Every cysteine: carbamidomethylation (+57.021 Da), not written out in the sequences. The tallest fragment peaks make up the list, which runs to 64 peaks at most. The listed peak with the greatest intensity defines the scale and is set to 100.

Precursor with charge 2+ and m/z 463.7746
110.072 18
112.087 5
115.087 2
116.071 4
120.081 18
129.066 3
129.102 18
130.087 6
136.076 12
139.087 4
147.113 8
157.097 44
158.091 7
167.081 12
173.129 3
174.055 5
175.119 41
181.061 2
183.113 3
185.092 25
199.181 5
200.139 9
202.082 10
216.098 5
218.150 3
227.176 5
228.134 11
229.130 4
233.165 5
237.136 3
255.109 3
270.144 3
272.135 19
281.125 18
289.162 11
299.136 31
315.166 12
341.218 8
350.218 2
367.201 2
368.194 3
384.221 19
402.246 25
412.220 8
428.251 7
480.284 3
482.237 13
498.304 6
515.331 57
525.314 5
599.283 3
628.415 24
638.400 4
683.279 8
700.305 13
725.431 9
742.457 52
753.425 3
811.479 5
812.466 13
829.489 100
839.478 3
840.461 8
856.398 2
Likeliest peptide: PSNILINR
Probability: 90%
Chemical formula: C40H71N13O12
Matched intensity: 72%
Bonds covered: 7 of 7
Order not shown by the fragments: none
Identified fragments: 175.12 = y(1) +R | 289.16 = y(2) +N | 402.25 = y(3) +I | 515.33 = y(4) +L | 628.42 = y(5) +I | 742.46 = y(6) +N | 829.49 = y(7) +S | 185.09 = b(2) +PS | 299.14 = b(3) +N | 412.22 = b(4) +I | 158.09 = y(1)-NH3 | 272.14 = y(2)-NH3 | 498.30 = y(4)-NH3 | 725.43 = y(6)-NH3 | 811.48 = y(7)-H2O | 812.47 = y(7)-NH3 | 167.08 = b(2)-H2O | 281.13 = b(3)-H2O | 157.10 = a(2) | 199.18 = internal IL-CO | 200.14 = internal NI-CO | 202.08 = internal SN | 227.18 = internal IL | 228.13 = internal NI | 315.17 = internal SNI | 341.22 = internal NIL | 428.25 = internal SNIL | 112.09 = imm R-NH3

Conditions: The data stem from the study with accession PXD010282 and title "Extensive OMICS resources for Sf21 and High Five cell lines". The study's record names Spodoptera frugiperda and Trichoplusia ni. Sample details: strain: Sf21; material: cells; extract: tryptic peptides, high pH reversed-phase prefractionated; method: MaxQuant Andromeda peak list, HCD FTMS. Cleavage enzyme: trypsin. Multiply charged fragments may be listed at their singly charged m/z, since the data were charge-deconvoluted.